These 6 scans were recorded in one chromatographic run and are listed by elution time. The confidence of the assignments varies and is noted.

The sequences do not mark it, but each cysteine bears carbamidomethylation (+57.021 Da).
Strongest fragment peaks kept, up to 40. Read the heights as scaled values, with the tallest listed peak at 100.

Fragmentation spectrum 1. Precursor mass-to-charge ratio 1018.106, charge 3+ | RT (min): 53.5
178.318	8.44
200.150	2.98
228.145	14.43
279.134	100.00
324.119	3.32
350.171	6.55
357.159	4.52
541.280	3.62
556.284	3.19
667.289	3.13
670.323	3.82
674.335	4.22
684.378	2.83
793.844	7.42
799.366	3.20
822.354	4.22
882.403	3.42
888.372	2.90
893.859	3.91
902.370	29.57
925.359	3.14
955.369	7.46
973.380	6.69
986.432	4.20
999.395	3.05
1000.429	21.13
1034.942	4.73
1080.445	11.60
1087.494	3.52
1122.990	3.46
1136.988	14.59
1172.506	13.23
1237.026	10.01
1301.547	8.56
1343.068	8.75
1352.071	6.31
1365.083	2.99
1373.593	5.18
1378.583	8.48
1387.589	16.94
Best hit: RAPGSSKGCGEGCGPQGCPVCLAEETAPY [99%]
Chemical formula: C123H194N38O45S4
Protein: IgGFc-binding protein (FCGBP, Q9Y6R7)
Species: Homo sapiens
Neutral mass: 3051.296 Da
Ions assigned:
y2 279.134
y3 350.171
b2 228.145
b6 556.284
b7 684.378
b11 1087.494
b16(2+) 793.844
b17(2+) 822.354
b18(2+) 902.370
b20(2+) 1000.429
b21(2+) 1080.445
b22(2+) 1136.988
b23(2+) 1172.506
b24(2+) 1237.026
b25(2+) 1301.547
b26(2+) 1352.071
b27(2+) 1387.589
b18-NH3(2+) 893.859
b26-H2O(2+) 1343.068
b27-H2O(2+) 1378.583
a2 200.150
internal CPV 357.159
internal PVCLA 541.280
internal PVCLAE 670.323

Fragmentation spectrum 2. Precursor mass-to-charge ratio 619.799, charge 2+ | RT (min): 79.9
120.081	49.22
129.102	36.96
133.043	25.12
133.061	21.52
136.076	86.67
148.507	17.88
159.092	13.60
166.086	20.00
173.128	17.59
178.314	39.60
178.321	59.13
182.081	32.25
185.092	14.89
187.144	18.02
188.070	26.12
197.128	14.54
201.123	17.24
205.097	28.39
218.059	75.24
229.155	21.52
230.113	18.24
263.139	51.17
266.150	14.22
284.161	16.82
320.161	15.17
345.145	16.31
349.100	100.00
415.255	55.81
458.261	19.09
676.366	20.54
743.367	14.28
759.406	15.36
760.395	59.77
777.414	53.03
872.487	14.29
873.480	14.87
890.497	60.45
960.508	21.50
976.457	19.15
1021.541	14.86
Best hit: CGMLTKLDGPF [99%]
Chemical formula: C54H87N13O16S2
Protein: IgGFc-binding protein (FCGBP, Q9Y6R7)
Species: Homo sapiens
Neutral mass: 1237.583 Da
Ions assigned:
y1 166.086
y2 263.139
y3 320.161
y6 676.366
y7 777.414
y8 890.497
y9 1021.541
b2 218.059
b3 349.100
b9 976.457
y7-H2O 759.406
y8-H2O 872.487
a1 133.043
internal TKLD 458.261
F immonium 120.081

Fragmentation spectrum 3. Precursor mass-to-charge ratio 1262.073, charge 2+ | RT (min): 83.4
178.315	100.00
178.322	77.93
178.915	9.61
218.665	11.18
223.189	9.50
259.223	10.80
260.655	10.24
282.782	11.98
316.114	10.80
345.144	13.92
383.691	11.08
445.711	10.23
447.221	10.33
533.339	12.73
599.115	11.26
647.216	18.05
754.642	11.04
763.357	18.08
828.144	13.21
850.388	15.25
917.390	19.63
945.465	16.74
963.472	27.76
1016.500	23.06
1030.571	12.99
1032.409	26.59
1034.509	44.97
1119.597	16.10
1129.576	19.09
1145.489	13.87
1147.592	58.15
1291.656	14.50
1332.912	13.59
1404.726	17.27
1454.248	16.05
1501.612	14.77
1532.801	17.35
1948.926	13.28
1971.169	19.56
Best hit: SGSKSGTSASLAISGLQSEDEADYY [90%]
Chemical formula: C105H163N27O45
Neutral mass: 2522.131 Da
Ions assigned:
y2 345.144
b5 447.221
b9 763.357
b10 850.388
b11 963.472
b12 1034.509
b13 1147.592
b15 1291.656
b16 1404.726
b17 1532.801
b11-H2O 945.465
b12-H2O 1016.500
b13-H2O 1129.576
a13 1119.597
internal DEA 316.114

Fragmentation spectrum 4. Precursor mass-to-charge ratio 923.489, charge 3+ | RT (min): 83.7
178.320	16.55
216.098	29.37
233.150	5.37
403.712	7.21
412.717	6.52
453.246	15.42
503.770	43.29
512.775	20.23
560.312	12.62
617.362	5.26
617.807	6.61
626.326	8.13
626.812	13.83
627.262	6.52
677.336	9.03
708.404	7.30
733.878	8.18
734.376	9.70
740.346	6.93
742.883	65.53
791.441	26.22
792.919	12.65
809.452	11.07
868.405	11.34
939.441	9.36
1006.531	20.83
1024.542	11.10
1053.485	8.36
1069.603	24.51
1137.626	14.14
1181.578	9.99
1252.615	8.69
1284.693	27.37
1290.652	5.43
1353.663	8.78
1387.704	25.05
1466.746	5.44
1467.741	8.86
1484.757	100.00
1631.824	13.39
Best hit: VPDLGQVPEIHVPSYLPDLPGIANDL [60%]
Neutral mass: 2767.445 Da
Ions assigned:
y10 1024.542
y11 1137.626
y13 1387.704
y14 1484.757
b12 1284.693
b15 1631.824
y10-H2O 1006.531
y14-H2O 1466.746
y14-NH3 1467.741
internal PGIAN 453.246

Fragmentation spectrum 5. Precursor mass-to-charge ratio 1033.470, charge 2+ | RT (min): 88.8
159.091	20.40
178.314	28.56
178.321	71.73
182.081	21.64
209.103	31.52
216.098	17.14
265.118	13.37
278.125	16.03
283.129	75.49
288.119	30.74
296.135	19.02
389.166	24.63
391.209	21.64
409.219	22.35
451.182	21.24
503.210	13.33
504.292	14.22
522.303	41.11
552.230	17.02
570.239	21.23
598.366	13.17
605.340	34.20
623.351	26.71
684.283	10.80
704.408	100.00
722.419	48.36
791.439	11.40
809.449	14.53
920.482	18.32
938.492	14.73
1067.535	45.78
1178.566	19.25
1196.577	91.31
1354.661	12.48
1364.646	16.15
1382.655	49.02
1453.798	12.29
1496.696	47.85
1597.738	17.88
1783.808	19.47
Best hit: AHSILTVSEEEWNTGETY [99%]
Chemical formula: C90H132N22O34
Protein: Immunoglobulin heavy constant mu (IGHM, P01871)
Species: Homo sapiens
Neutral mass: 2064.925 Da
Ions assigned:
y1 182.081
y2 283.129
y5 570.239
y6 684.283
b2 209.103
b3 296.135
b4 409.219
b5 522.303
b6 623.351
b7 722.419
b8 809.449
b9 938.492
b10 1067.535
b11 1196.577
b12 1382.655
b13 1496.696
b14 1597.738
b16 1783.808
y2-H2O 265.118
y4-H2O 451.182
y5-H2O 552.230
b3-H2O 278.125
b4-H2O 391.209
b5-H2O 504.292
b6-H2O 605.340
b7-H2O 704.408
b8-H2O 791.439
b9-H2O 920.482
b11-H2O 1178.566
b12-H2O 1364.646
a12 1354.661
internal NT 216.098
internal TGE 288.119
internal TGET 389.166
W immonium 159.091

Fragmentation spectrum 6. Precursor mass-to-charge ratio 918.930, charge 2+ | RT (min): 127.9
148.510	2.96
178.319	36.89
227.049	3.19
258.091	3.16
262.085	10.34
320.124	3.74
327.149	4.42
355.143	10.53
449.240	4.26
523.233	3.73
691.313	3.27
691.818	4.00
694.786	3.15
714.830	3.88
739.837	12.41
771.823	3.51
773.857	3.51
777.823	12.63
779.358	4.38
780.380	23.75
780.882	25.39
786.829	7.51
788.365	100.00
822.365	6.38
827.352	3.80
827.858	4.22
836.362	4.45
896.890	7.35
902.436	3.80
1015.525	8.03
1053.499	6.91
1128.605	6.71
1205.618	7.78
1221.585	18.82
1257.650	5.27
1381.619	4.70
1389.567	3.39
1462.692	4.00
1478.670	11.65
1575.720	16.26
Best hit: TRM(+15.99)GPTELLIEMEDW [90%]
Chemical formula: C79H125N19O27S2
Protein: Fibrinogen beta chain (FGB, P02675)
Species: Homo sapiens
Neutral mass: 1835.845 Da
Ions assigned:
y2 320.124
b8 902.436
b9 1015.525
b10 1128.605
b11 1257.650

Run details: Material from Homo sapiens was analysed. Recorded for this sample: method: Orbitrap Fusion Lumos, chymotrypsin digest, EThcD. Proteins were proteolysed with chymotrypsin. MS2 fragmentation method: HCD.